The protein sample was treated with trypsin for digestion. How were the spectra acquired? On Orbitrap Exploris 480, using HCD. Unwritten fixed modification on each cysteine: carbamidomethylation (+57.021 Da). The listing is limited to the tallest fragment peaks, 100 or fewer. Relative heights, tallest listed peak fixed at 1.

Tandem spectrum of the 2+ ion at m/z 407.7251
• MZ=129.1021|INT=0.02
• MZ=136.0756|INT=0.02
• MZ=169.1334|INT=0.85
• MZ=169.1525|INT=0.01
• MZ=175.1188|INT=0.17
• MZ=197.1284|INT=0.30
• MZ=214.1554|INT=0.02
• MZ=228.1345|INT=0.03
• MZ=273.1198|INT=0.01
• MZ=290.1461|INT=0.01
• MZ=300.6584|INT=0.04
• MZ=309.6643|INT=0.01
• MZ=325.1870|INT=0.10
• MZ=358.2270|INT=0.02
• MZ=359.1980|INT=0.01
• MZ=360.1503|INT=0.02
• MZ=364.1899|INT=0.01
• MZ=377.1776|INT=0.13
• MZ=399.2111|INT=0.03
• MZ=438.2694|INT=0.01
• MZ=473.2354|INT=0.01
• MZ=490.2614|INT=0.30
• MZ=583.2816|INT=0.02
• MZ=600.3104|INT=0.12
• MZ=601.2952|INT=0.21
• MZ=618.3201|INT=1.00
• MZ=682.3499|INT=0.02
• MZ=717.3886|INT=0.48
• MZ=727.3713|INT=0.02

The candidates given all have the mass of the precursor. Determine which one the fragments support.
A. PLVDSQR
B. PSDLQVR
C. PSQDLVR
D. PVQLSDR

It's D: PVQLSDR. Matched b and y ions stand at 3 for A, 3 for B, 3 for C and 11 for D.

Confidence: 99%
Peak labels:
618.3201	y5
169.1334	a2
717.3886	y6
490.2614	y4
197.1284	b2
601.2952	y5-NH3
175.1188	y1
377.1776	y3
600.3104	y5-H2O
325.1870	b3
300.6584	y5-H2O^2+
399.2111	parent-NH3^2+
228.1345	int VQ
360.1503	y3-NH3
473.2354	y4-NH3
290.1461	y2
359.1980	y6^2+
438.2694	b4
273.1198	y2-NH3
309.6643	y5^2+